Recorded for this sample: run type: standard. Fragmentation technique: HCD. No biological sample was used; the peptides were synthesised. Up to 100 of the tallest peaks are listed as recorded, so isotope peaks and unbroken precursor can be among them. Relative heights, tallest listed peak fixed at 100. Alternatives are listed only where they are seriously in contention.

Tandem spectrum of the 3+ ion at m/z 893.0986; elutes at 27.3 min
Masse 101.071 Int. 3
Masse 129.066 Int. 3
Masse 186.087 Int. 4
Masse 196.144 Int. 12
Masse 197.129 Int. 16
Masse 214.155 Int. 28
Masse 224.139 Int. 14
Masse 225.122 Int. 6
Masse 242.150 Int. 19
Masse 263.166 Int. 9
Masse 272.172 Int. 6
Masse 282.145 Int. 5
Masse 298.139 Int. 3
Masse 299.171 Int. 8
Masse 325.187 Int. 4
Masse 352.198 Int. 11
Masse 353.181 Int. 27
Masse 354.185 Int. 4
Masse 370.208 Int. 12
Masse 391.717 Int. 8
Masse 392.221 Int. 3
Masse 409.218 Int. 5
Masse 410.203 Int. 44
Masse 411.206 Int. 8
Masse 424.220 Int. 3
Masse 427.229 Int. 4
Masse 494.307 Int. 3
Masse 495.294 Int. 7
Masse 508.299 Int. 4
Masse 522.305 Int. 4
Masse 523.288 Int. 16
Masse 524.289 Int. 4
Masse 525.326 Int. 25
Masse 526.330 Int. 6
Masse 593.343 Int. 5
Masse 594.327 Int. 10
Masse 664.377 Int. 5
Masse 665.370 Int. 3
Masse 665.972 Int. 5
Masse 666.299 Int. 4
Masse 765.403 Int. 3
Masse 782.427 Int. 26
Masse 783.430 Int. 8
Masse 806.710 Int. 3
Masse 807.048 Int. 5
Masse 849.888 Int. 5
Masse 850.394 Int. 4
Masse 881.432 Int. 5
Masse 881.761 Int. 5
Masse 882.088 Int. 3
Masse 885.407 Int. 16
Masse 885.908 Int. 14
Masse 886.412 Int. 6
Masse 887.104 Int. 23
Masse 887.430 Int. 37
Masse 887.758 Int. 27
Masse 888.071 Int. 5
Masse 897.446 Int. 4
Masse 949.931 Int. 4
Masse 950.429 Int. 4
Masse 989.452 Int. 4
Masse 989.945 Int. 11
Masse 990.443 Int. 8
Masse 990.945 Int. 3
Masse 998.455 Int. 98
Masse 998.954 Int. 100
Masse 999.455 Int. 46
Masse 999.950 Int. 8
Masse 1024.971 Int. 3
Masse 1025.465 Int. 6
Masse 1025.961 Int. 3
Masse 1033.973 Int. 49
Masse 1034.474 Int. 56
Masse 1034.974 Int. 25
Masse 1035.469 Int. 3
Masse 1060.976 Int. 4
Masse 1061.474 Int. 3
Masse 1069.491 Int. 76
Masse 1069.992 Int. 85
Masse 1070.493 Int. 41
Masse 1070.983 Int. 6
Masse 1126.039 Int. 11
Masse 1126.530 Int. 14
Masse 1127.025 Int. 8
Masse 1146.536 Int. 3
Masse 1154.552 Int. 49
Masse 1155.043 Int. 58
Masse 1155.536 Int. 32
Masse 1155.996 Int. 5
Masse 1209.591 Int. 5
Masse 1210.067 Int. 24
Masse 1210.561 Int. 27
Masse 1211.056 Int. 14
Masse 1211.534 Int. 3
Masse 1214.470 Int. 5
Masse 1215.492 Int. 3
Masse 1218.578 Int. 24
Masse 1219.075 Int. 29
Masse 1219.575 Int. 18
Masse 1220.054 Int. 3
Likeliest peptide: QLQGLAAPEAGTQEEQEDQEPRPR - 99%
Modified residues: none
Calculated mass: 2676.2739 Da
Explained intensity: 80%
Bond coverage: 14 of 23
Observed mass: 2676.274 Da
Residues whose order the peaks leave open: Q1-L2, G11-E15, Q16-E17, Q19-E20, P21-R22, P23-R24
Fragment assignments: 272.17 y2, 525.33 y4, 263.17 y4^2+, 782.43 y6, 391.72 y6^2+, 897.45 y7, 1154.55 y9, 849.89 y14^2+, 885.41 y15^2+, 949.93 y16^2+, 998.46 y17^2+, 1033.97 y18^2+, 1069.49 y19^2+, 1126.04 y20^2+, 1218.58 y22^2+, 242.15 b2, 370.21 b3, 427.23 b4, 508.30 y4-17, 765.40 y6-17, 989.45 y17-18^2+, 989.95 y17-17^2+, 1024.97 y18-18^2+, 1025.47 y18-17^2+, 1060.98 y19-17^2+, 1210.07 y22-17^2+, 224.14 b2-18, 225.12 b2-17, 352.20 b3-18, 353.18 b3-17, 409.22 b4-18, 410.20 b4-17, 522.31 b5-18, 523.29 b5-17, 593.34 b6-18, 594.33 b6-17, 664.38 b7-18, 101.07 a1, 214.16 a2, 129.07 internal AG, 186.09 internal QG, 298.14 internal APE, 299.17 internal LQG, 354.19 b3-17 M+1, 392.22 y6^2+ M+1, 411.21 b4-17 M+1, 524.29 b5-17 M+1, 526.33 y4 M+1, 783.43 y6 M+1, 850.39 y14^2+ M+1, 885.91 y15^2+ M+1, 886.41 y15^2+ M+2, 950.43 y16^2+ M+1, 990.44 y17-17^2+ M+1, 990.95 y17-17^2+ M+2, 998.95 y17^2+ M+1, 999.46 y17^2+ M+2, 999.95 y17^2+ M+3, 1025.96 y18-17^2+ M+1, 1034.47 y18^2+ M+1, 1034.97 y18^2+ M+2, 1035.47 y18^2+ M+3, 1061.47 y19-17^2+ M+1, 1069.99 y19^2+ M+1, 1070.49 y19^2+ M+2, 1210.56 y22-17^2+ M+1, 1211.06 y22-17^2+ M+2, 1219.08 y22^2+ M+1, 1219.58 y22^2+ M+2